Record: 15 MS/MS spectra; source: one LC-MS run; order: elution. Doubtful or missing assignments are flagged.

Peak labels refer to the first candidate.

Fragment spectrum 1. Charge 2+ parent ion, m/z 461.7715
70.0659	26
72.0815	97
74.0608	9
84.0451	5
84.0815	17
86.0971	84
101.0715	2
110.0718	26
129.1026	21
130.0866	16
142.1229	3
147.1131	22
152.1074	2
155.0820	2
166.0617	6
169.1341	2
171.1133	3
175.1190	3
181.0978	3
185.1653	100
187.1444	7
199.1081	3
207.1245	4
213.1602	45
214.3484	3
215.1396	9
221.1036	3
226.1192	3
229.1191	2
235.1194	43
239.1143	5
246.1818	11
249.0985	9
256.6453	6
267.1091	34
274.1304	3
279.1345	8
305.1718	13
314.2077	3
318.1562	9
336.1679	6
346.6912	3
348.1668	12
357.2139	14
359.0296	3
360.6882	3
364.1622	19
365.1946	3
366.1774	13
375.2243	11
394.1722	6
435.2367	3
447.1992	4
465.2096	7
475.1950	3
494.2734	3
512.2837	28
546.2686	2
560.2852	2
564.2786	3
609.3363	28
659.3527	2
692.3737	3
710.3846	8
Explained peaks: 147.1131: y1 +K | 246.1818: y2 +V | 375.2243: y3 +E | 512.2837: y4 +H | 256.6453: y4^2 | 609.3363: y5 +P | 305.1718: y5^2 | 710.3846: y6 +T | 213.1602: b2 +VL | 314.2077: b3 +T | 129.1026: y1-H2O | 130.0866: y1-NH3 | 357.2139: y3-H2O | 494.2734: y4-H2O | 692.3737: y6-H2O | 346.6912: y6-H2O^2 | 659.3527: b6-H2O | 185.1653: a2 | 171.1133: internal TP-CO | 181.0978: internal TP-H2O | 187.1444: internal LT-CO | 199.1081: internal TP | 207.1245: internal PH-CO | 215.1396: internal LT | 229.1191: internal EV | 235.1194: internal PH | 239.1143: internal HE-CO | 249.0985: internal HE-H2O | 267.1091: internal HE | 318.1562: internal TPH-H2O | 336.1679: internal TPH | 348.1668: internal HEV-H2O | 364.1622: internal PHE | 366.1774: internal HEV | 465.2096: internal TPHE | 70.0659: immonium P | 72.0815: immonium V | 74.0608: immonium T | 84.0451: immonium E-H2O | 84.0815: immonium K-NH3 | 86.0971: immonium L/I | 110.0718: immonium H
Candidates, best first:
  VLTPHEVK | 0.99

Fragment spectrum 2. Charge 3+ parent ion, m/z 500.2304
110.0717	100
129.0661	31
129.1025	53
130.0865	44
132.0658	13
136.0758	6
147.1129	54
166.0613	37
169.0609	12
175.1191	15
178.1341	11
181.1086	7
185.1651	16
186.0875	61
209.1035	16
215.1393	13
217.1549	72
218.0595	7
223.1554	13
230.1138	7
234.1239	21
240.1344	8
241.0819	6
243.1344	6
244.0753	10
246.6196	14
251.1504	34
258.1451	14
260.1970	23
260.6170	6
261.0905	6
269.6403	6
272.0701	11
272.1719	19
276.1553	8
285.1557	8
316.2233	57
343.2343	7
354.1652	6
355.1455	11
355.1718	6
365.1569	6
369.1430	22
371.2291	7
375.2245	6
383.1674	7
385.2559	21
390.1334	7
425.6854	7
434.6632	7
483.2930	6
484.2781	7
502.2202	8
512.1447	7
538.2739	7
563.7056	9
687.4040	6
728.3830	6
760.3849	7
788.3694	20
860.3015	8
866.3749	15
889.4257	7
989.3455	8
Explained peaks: 147.1129: y1 +K | 260.1970: y2 +L | 866.3749: y7 | 502.2202: y8^2 +H | 251.1504: b2 +IH | 425.6854: b8^2 | 129.1025: y1-H2O | 130.0865: y1-NH3 | 371.2291: y3-H2O | 223.1554: a2 | 383.1674: internal HASS | 390.1334: internal MEE | 110.0717: immonium H
Candidates, best first:
  IHASSHGC[+57.0215]MEELK | 0.99

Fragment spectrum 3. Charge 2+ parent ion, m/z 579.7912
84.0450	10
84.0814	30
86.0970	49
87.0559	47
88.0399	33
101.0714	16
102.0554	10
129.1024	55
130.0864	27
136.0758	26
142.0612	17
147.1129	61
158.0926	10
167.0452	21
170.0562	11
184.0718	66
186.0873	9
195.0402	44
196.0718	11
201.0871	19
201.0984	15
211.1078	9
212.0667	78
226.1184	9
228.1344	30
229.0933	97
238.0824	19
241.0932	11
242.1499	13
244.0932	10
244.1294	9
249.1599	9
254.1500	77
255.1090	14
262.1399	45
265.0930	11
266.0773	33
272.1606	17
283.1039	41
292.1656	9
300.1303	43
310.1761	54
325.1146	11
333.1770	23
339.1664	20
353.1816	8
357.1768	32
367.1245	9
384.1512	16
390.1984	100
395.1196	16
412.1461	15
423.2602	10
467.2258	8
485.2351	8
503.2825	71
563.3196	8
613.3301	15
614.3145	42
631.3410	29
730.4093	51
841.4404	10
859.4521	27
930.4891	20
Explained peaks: 147.1129: y1 +K | 262.1399: y2 +D | 333.1770: y3 +A | 390.1984: y4 +G | 503.2825: y5 +L | 631.3410: y6 +Q | 730.4093: y7 +V | 859.4521: y8 +E | 930.4891: y9 +A | 229.0933: b2 +NN | 300.1303: b3 +A | 129.1024: y1-H2O | 130.0864: y1-NH3 | 244.1294: y2-H2O | 613.3301: y6-H2O | 614.3145: y6-NH3 | 841.4404: y8-H2O | 212.0667: b2-NH3 | 283.1039: b3-NH3 | 412.1461: b4-NH3 | 87.0559: a1 | 201.0984: a2 | 158.0926: internal NA-CO | 186.0873: internal NA | 201.0871: internal AE | 228.1344: internal VQ | 242.1499: internal QL | 244.0932: internal GAD | 339.1664: internal EVQ-H2O | 357.1768: internal EVQ | 84.0450: immonium E-H2O | 84.0814: immonium K-NH3 | 86.0970: immonium L/I | 88.0399: immonium D | 101.0714: immonium Q | 102.0554: immonium E
Candidates, best first:
  NNAEVQLGADK | 0.99

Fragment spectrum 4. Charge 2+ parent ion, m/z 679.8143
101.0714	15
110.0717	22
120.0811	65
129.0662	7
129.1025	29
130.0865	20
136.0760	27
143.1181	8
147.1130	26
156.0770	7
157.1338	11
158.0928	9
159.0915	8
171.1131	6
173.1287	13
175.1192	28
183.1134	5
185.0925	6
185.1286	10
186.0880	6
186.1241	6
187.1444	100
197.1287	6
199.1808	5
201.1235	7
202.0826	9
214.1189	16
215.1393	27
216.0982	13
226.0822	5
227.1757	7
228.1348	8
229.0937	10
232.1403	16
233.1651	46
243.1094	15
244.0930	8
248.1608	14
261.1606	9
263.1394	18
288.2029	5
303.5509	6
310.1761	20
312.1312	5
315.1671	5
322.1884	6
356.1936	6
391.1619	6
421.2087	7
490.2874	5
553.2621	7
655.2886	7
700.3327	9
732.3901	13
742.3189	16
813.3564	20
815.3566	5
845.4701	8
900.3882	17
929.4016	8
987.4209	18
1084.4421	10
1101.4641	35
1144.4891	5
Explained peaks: 147.1130: y1 +K | 310.1761: y2 +Y | 553.2621: y4 +NE | 700.3327: y5 +F | 815.3566: y6 +D | 929.4016: y7 +N | 1144.4891: y9 +TN | 215.1393: b2 +TL | 129.1025: y1-H2O | 130.0865: y1-NH3 | 421.2087: y3-H2O | 197.1287: b2-H2O | 187.1444: a2 | 391.1619: internal FNE | 120.0811: immonium F | 136.0760: immonium Y
Candidates, best first:
  TLTNNDFNEYK | 0.99

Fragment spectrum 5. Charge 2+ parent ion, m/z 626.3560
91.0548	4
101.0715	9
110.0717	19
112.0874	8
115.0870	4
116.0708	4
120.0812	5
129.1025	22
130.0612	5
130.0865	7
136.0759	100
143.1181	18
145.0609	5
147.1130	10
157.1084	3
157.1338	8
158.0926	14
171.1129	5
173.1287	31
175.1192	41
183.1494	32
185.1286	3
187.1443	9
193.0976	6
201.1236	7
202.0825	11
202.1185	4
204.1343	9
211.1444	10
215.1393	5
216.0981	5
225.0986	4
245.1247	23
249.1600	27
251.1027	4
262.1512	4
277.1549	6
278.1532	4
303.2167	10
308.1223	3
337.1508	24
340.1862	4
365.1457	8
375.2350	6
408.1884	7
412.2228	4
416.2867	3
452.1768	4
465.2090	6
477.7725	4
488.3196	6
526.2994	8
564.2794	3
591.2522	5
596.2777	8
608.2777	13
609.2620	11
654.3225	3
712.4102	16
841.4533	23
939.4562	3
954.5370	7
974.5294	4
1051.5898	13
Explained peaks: 175.1192: y1 +R | 375.2350: y3 +TV | 488.3196: y4 +I | 712.4102: y6 +SH | 841.4533: y7 +E | 954.5370: y8 +I | 477.7725: y8^2 | 1051.5898: y9 +P | 526.2994: y9^2 | 201.1236: b2 +TV | 157.1084: y1-H2O | 158.0926: y1-NH3 | 412.2228: y7-H2O^2 | 173.1287: a2 | 340.1862: internal PIE | 564.2794: internal PIESH | 110.0717: immonium H | 112.0874: immonium R-NH3
Candidates, best first:
  TVPIESHITVR | 0.99

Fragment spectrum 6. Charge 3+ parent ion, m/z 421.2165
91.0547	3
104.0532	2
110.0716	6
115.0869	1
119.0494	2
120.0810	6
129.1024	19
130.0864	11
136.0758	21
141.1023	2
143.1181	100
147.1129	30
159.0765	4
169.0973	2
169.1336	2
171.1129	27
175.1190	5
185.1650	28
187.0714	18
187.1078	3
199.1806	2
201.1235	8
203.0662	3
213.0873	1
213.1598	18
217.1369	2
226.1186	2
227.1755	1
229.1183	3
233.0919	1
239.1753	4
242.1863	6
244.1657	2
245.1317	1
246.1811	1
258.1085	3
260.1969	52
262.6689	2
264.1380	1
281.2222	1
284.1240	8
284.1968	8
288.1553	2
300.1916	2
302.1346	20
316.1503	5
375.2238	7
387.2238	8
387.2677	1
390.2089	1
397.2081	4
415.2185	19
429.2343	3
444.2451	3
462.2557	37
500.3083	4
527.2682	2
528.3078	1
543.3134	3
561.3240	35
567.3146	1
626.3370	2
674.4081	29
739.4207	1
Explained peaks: 175.1190: y1 +R | 390.2089: y3 +TN | 527.2682: y4 +H | 264.1380: y4^2 | 626.3370: y5 +V | 739.4207: y6 +L | 104.0532: immonium M | 110.0716: immonium H | 136.0758: immonium Y
Candidates, best first:
  YDLMLVHTNR | 0.90

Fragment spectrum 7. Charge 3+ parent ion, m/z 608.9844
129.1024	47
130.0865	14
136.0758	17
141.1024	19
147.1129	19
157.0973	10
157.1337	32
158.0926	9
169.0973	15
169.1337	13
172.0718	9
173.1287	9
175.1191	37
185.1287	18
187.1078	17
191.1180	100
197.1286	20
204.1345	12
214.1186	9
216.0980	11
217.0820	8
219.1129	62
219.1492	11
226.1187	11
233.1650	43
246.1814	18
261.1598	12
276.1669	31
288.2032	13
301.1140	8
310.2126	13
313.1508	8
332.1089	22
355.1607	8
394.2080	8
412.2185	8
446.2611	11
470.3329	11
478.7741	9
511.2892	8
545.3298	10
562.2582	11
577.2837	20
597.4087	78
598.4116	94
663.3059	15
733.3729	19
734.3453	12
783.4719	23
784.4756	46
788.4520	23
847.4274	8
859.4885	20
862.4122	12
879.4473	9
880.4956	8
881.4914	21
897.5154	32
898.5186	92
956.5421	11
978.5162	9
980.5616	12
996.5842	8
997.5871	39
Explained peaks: 175.1191: y1 +R | 276.1669: y2 +T | 562.2582: y5 +GND | 663.3059: y6 +T | 734.3453: y7 +A | 847.4274: y8 +L | 157.0973: b2 +GV | 879.4473: b9 | 978.5162: b10 +V | 158.0926: y1-NH3 | 129.1024: a2
Candidates, best first:
  GVMNGIHAVVLATGNDTR | 0.90

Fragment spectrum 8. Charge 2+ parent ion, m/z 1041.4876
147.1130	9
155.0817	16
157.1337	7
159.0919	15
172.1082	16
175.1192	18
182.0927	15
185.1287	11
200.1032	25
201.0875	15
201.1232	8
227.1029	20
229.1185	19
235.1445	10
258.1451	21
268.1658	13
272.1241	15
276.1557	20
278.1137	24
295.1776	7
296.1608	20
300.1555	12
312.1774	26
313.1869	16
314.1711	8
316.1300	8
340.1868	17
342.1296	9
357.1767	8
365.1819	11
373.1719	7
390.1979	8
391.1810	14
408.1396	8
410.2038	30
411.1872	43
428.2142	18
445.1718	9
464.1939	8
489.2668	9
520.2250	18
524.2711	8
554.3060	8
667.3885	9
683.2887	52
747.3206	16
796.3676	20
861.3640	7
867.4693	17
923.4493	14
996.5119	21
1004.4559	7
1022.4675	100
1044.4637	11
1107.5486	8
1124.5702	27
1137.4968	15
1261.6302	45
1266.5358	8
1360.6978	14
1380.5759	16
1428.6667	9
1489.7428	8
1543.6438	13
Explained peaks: 175.1192: y1 +R | 312.1774: y2 +H | 554.3060: y4 +LE | 667.3885: y5 +I | 867.4693: y7 +AE | 996.5119: y8 +E | 1124.5702: y9 +Q | 1261.6302: y10 +H | 1360.6978: y11 +V | 1489.7428: y12 +E | 278.1137: b2 +YN | 464.1939: b3 +W | 1107.5486: y9-NH3 | 296.1608: internal AEI-H2O | 314.1711: internal AEI | 445.1718: internal WEE | 159.0919: immonium W
Candidates, best first:
  YNWEEVHQEAEILEHR | 0.99
Probably mixed in: QAIDLYNEDPEIYEDEK, 2+, precursor 1042.47. Ions: 147.1130: y1 | 200.1032: b2 | 276.1557: y2 | 313.1869: b3 | 391.1810: y3 | 428.2142: b4 | 520.2250: y4 | 683.2887: y5 | 796.3676: y6 | 1022.4675: y8 | 1137.4968: y9 | 1266.5358: y10 | 1380.5759: y11 | 1543.6438: y12

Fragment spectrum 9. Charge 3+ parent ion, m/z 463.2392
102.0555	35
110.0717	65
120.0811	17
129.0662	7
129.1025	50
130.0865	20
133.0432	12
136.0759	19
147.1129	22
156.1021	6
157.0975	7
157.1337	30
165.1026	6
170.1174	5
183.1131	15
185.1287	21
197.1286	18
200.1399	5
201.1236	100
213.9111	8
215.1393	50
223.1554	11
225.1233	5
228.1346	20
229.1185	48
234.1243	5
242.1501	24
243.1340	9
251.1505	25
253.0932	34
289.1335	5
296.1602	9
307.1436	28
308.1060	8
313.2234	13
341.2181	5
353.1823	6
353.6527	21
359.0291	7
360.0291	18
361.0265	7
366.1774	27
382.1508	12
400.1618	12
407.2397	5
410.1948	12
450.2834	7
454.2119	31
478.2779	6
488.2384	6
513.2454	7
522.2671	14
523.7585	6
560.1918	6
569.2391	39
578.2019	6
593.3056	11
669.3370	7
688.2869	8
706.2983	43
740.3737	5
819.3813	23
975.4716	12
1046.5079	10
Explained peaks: 147.1129: y1 +K | 307.1436: y2 +C[+57.0215] | 454.2119: y3 +F | 569.2391: y4 +D | 706.2983: y5 +H | 353.6527: y5^2 | 819.3813: y6 +L | 410.1948: y6^2 | 975.4716: y8 +GV | 488.2384: y8^2 | 1046.5079: y9 +A | 523.7585: y9^2 | 229.1185: b2 +VE | 129.1025: y1-H2O | 130.0865: y1-NH3 | 289.1335: y2-H2O | 688.2869: y5-H2O | 201.1236: a2 | 129.0662: internal AG | 157.0975: internal GV | 157.1337: internal LA-CO | 185.1287: internal LA | 215.1393: internal EL-CO | 223.1554: internal LH-CO | 225.1233: internal EL-H2O | 228.1346: internal AGV | 242.1501: internal LAG | 243.1340: internal EL | 251.1505: internal LH | 253.0932: internal HD | 308.1060: internal FC[+57.0215] | 341.2181: internal LAGV | 366.1774: internal LHD | 400.1618: internal HDF | 407.2397: internal GVLH | 513.2454: internal LHDF | 560.1918: internal HDFC[+57.0215] | 102.0555: immonium E | 110.0717: immonium H | 120.0811: immonium F | 133.0432: immonium C(cam)
Candidates, best first:
  VELAGVLHDFC[+57.0215]K | 0.99

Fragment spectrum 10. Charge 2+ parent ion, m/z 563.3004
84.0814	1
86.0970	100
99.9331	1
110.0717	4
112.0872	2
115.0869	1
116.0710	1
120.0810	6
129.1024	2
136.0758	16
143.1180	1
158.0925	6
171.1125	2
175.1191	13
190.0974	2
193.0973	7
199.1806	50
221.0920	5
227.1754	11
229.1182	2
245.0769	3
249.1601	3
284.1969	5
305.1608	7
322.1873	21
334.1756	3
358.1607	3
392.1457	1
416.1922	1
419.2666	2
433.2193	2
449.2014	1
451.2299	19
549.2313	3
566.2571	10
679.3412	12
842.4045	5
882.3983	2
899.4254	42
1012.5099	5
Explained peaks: 175.1191: y1 +R | 322.1873: y2 +F | 451.2299: y3 +E | 566.2571: y4 +D | 679.3412: y5 +I | 842.4045: y6 +Y | 899.4254: y7 +G | 1012.5099: y8 +L | 227.1754: b2 +LL | 284.1969: b3 +G | 158.0925: y1-NH3 | 305.1608: y2-NH3 | 433.2193: y3-H2O | 549.2313: y4-NH3 | 882.3983: y7-NH3 | 199.1806: a2 | 143.1180: internal LG-CO | 171.1125: internal LG | 193.0973: internal GY-CO | 221.0920: internal GY | 229.1182: internal ID | 245.0769: internal DE | 334.1756: internal LGY | 358.1607: internal IDE | 392.1457: internal DEF | 449.2014: internal GYID | 86.0970: immonium L/I | 112.0872: immonium R-NH3 | 120.0810: immonium F | 136.0758: immonium Y
Candidates, best first:
  LLGYIDEFR | 0.99

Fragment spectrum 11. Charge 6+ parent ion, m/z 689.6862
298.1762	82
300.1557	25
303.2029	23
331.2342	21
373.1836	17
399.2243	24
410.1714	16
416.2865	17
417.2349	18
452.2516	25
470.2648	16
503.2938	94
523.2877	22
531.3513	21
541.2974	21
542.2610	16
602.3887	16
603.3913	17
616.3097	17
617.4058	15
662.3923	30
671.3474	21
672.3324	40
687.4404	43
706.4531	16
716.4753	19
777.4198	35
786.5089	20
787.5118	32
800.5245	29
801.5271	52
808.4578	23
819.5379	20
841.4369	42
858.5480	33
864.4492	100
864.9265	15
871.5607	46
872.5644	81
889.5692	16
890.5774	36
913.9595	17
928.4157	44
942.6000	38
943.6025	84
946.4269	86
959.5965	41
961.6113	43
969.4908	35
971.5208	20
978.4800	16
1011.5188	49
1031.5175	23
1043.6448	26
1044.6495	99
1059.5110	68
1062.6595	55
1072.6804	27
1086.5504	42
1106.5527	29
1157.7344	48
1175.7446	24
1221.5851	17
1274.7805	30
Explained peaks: 841.4369: y6 | 969.4908: y7 +Q | 1106.5527: y8 +H | 1221.5851: y9 +D | 913.9595: y15^2 | 978.4800: y16^2 +E
Candidates, best first:
  VVSLSPANYDRPSVAGTAIAAHEVGHAIQDHQGYWFLR | 0.60
Probably mixed in: TIYHTGDTGLFSDMSLIAK, 3+, precursor 690.68. Ions: 331.2342: y3 | 531.3513: y5 | 616.3097: b5 | 662.3923: y6 | 777.4198: y7 | 864.4492: y8 | 946.4269: b9 | 1011.5188: y9 | 1059.5110: b10

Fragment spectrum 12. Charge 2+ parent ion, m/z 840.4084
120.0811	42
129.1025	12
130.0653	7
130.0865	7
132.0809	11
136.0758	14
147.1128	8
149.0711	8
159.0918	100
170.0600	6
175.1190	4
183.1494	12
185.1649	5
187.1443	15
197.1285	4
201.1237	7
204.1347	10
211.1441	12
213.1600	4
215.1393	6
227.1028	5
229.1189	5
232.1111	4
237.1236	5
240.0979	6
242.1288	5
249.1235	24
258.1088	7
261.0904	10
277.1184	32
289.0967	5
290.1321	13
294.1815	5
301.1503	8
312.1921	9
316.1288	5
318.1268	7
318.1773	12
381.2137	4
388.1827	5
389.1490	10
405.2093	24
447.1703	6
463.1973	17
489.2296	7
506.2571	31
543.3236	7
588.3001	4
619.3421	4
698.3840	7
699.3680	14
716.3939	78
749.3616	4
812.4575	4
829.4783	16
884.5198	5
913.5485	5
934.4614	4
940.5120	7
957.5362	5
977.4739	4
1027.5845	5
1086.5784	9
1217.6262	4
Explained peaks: 147.1128: y1 +K | 204.1347: y2 +G | 318.1773: y3 +N | 405.2093: y4 +S | 506.2571: y5 +T | 619.3421: y6 +L | 716.3939: y7 +P | 829.4783: y8 +L | 957.5362: y9 +Q | 1086.5784: y10 +E | 1217.6262: y11 +M | 277.1184: b2 +FE | 463.1973: b3 +W | 129.1025: y1-H2O | 130.0865: y1-NH3 | 301.1503: y3-NH3 | 388.1827: y4-NH3 | 489.2296: y5-NH3 | 698.3840: y7-H2O | 699.3680: y7-NH3 | 812.4575: y8-NH3 | 940.5120: y9-NH3 | 249.1235: a2 | 183.1494: internal LP-CO | 187.1443: internal LT-CO | 197.1285: internal LT-H2O | 211.1441: internal LP | 215.1393: internal LT | 240.0979: internal EQ-H2O | 258.1088: internal EQ | 261.0904: internal ME | 290.1321: internal WM-CO | 294.1815: internal PLT-H2O | 312.1921: internal PLT | 316.1288: internal EW | 318.1268: internal WM | 389.1490: internal MEQ | 447.1703: internal EWM | 120.0811: immonium F | 159.0918: immonium W
Candidates, best first:
  FEWMEQLPLTSNGK | 0.99

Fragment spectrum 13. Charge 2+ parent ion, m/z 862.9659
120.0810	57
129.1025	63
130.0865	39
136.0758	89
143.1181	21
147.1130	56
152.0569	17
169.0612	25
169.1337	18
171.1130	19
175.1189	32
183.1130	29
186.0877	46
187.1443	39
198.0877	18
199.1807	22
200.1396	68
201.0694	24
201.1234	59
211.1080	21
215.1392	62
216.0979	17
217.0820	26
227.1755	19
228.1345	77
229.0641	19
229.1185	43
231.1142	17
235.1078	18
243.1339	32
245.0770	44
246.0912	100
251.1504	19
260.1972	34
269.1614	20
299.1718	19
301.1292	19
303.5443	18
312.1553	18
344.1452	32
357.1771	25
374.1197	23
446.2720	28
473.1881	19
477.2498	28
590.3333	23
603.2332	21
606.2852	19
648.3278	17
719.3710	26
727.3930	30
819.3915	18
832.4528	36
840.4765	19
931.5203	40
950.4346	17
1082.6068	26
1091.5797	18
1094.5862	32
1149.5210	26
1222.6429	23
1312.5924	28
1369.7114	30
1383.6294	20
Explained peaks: 147.1130: y1 +K | 477.2498: y5 | 590.3333: y6 +L | 727.3930: y7 +H | 840.4765: y8 +L | 1082.6068: y10 +LE | 246.0912: b2 +MN | 129.1025: y1-H2O | 130.0865: y1-NH3 | 200.1396: y2-H2O | 201.1234: y2-NH3 | 229.0641: b2-NH3
Candidates, best first:
  MNIGQVLELHLGMAAK | 0.90

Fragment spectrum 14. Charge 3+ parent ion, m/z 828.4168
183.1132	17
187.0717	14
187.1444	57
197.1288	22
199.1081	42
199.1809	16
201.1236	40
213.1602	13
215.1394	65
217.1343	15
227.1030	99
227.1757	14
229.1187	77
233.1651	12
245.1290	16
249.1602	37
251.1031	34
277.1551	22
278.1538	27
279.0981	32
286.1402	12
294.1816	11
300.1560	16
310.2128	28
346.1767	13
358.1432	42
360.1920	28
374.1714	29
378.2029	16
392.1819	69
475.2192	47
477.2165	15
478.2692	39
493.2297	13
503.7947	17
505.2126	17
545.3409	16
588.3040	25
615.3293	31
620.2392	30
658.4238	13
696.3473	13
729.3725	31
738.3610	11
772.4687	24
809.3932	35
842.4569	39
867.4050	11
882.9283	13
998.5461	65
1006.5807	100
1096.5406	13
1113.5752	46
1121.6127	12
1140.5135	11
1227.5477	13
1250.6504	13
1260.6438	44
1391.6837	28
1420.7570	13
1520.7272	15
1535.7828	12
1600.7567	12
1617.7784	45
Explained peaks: 278.1538: y2 +MK | 478.2692: y4 +SI | 615.3293: y5 +H | 729.3725: y6 +N | 842.4569: y7 +L | 998.5461: y9 +GV | 1113.5752: y10 +D | 1260.6438: y11 +F | 1391.6837: y12 +M | 696.3473: y12^2 | 1520.7272: y13 +E | 1617.7784: y14 +P | 809.3932: y14^2 | 882.9283: y15^2 +F | 229.1187: b2 +ID | 392.1819: b3 +Y | 1096.5406: y10-NH3 | 1600.7567: y14-NH3 | 374.1714: b3-H2O | 588.3040: b5-H2O | 201.1236: a2 | 187.1444: internal LT-CO | 197.1288: internal LT-H2O | 199.1081: internal PE-CO | 213.1602: internal VL | 215.1394: internal LT | 217.1343: internal FP-CO | 227.1030: internal PE | 245.1290: internal FP | 249.1602: internal YL-CO | 251.1031: internal DY-CO | 277.1551: internal YL | 279.0981: internal DY | 358.1432: internal PEM | 360.1920: internal YLT-H2O | 378.2029: internal YLT | 493.2297: internal DYLT | 505.2126: internal FPEM | 620.2392: internal PEMFD
Candidates, best first:
  IDYLTLFPEMFDGVLNHSIMK | 0.98

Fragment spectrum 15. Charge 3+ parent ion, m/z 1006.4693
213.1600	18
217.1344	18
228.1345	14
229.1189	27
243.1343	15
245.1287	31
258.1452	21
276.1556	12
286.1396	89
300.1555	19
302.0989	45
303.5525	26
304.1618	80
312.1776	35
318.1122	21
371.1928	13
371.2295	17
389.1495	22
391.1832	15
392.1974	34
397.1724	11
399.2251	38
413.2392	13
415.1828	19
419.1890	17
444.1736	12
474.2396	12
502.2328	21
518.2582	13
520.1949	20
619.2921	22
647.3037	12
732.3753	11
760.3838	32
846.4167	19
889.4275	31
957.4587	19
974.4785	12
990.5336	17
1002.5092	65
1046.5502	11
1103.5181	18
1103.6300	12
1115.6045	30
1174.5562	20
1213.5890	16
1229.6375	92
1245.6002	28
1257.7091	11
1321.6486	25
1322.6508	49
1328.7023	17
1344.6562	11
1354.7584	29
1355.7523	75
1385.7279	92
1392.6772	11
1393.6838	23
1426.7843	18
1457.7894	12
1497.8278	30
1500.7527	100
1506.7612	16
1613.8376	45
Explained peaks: 276.1556: y2 +EK | 391.1832: y3 +D | 619.2921: y5 +DL | 732.3753: y6 +I | 846.4167: y7 +N | 974.4785: y8 +Q | 1103.5181: y9 +E | 1174.5562: y10 +A | 1245.6002: y11 +A | 1344.6562: y12 +V | 318.1122: b3 +MAD | 389.1495: b4 +A | 502.2328: b5 +I | 1213.5890: b12 | 258.1452: y2-H2O | 957.4587: y8-NH3 | 474.2396: a5
Candidates, best first:
  MADAILEGQQGVSDEEVAAEQNIDLDEK | 0.99
Probably mixed in: GEVLLDGVNILELEVDER, 2+, precursor 1006.53. Ions: 286.1396: b3 | 304.1618: y2 | 399.2251: b4 | 419.1890: y3 | 518.2582: y4 | 647.3037: y5 | 760.3838: y6 | 889.4275: y7 | 1002.5092: y8 | 1229.6375: y10 | 1328.7023: y11 | 1385.7279: y12 | 1500.7527: y13 | 1613.8376: y14

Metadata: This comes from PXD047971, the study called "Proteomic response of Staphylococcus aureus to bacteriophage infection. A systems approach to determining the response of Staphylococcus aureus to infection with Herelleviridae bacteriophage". The sample was obtained from Staphylococcus aureus. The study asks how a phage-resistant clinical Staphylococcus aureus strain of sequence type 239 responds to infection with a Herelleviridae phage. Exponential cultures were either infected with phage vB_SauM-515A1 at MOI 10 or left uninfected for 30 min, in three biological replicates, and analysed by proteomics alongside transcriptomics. Recorded for this sample: strain: SA191REV (sequence type 239); material: cells; medium: LB. Digestion: trypsin. Acquisition was done on Q Exactive HF.